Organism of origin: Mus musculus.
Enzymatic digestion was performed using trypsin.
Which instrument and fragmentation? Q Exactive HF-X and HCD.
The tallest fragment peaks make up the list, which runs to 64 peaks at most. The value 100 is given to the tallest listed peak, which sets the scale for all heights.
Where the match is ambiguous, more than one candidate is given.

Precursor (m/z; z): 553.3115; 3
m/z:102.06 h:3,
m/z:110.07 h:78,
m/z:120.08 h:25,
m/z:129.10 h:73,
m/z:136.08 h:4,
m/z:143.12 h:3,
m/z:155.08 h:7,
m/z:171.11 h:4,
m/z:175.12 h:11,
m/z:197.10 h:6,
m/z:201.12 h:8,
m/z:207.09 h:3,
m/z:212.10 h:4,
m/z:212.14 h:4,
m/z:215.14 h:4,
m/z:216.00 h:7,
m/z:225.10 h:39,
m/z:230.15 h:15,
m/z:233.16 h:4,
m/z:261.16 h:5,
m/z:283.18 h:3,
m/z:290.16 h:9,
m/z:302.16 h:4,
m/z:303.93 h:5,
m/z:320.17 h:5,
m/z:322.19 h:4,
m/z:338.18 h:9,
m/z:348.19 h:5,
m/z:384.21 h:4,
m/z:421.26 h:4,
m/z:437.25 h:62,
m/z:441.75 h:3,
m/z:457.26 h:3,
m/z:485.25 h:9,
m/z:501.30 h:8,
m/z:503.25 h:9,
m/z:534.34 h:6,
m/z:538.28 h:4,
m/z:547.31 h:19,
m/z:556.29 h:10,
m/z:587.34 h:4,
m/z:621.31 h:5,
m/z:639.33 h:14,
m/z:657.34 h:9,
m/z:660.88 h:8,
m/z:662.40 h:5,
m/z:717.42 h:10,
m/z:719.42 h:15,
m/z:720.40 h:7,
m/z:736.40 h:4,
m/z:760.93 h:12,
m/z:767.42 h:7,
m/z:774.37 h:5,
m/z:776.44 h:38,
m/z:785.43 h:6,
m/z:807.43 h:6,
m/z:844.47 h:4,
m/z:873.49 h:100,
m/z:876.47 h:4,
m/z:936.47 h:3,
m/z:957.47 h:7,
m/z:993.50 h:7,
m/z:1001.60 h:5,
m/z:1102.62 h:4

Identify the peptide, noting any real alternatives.
HSLFATKPGGGALVFR
Estimated confidence: confident

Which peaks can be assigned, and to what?
110.07 [H immonium], 120.08 [F immonium], 155.08 [int. PG], 175.12 [y1], 197.10 [a2], 201.12 [int. SL], 207.09 [b2-H2O], 212.10 [int. PGG], 212.14 [int. TK-H2O], 225.10 [b2], 230.15 [int. TK], 233.16 [int. LF-CO], 261.16 [int. LF], 283.18 [int. KPG], 322.19 [y2], 338.18 [b3], 348.19 [int. SLF], 384.21 [b7-H2O++], 421.26 [y3], 437.25 [y9++], 441.75 [b8++], 457.26 [a4], 485.25 [b4], 501.30 [y10++], 534.34 [y4], 538.28 [b5-H2O], 547.31 [parent-H2O+++], 556.29 [b5], 587.34 [y12++], 639.33 [b6-H2O], 657.34 [b6], 660.88 [y13++], 662.40 [y6], 717.42 [y14++], 719.42 [y7], 760.93 [y15++], 767.42 [b7-H2O], 776.44 [y8], 785.43 [b7], 873.49 [y9], 1001.60 [y10]